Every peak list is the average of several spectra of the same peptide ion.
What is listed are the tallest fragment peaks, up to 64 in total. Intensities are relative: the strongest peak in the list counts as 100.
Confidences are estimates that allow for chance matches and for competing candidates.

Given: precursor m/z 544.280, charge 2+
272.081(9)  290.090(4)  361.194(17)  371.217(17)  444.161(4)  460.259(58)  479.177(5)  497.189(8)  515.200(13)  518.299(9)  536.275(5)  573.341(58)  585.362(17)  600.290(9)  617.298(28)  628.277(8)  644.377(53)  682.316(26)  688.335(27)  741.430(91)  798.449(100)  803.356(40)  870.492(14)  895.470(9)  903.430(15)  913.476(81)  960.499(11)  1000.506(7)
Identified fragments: 361.194 (y2) | 460.259 (y3) | 573.341 (y4) | 644.377 (y5) | 741.430 (y6) | 371.217 (y6²⁺) | 798.449 (y7) | 913.476 (y8) | 1000.506 (y9) | 290.090 (b3) | 444.161 (b5) | 515.200 (b6) | 628.277 (b7) | 895.470 (y8-H2O) | 272.081 (b3-H2O) | 497.189 (b6-H2O) | 600.290 (a7)
Putative IDs:
1. SSDGPAIVWR - firm, 99%
Mods: none
Formula: C48H74N14O15
Monoisotopic mass: 1086.5458 Da
Cleavages seen: 8 of 9
Order taken from the database: W9-R10

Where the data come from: Biological source: Zea mays. Fragmentation technique: CID.